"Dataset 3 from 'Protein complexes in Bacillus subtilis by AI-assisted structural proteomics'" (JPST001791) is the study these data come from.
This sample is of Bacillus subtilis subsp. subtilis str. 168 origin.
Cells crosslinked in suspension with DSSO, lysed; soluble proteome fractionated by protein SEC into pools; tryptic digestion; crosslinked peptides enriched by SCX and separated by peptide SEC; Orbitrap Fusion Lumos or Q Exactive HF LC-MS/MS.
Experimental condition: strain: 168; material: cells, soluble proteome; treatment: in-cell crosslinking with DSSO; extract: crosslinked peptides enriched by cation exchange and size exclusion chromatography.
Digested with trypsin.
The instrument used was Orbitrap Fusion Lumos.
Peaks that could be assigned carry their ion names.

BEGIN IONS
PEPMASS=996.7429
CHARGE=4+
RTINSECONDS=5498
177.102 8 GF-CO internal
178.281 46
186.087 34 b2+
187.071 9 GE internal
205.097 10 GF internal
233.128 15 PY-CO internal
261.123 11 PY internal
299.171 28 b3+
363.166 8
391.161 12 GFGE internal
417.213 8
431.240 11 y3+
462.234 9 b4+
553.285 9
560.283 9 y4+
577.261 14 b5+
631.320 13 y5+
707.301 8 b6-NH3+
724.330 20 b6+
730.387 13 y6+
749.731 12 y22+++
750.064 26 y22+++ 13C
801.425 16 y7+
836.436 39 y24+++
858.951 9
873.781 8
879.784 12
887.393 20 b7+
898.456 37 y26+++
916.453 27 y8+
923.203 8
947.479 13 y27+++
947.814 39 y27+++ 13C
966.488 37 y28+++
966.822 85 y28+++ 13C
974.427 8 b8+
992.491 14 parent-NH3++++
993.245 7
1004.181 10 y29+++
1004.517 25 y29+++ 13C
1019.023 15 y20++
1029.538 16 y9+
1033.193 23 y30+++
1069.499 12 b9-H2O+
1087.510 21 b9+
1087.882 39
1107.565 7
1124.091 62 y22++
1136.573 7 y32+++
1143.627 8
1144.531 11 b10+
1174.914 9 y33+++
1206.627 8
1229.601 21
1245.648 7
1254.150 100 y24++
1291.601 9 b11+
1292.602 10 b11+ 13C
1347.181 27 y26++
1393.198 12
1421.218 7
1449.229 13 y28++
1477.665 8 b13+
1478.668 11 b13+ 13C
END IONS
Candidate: ANIYDFYSLGFGEPYPISGTHGLGLGDLLDAVAEHFK (prob. 0.99)
Modified residues: none
Elemental formula: C186H267N43O55
Mass error: +0.2 ppm
Backbone bonds with an ion: 20 of 36
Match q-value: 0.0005
Source protein: GTPase Der (der, P50743)
Species: Bacillus subtilis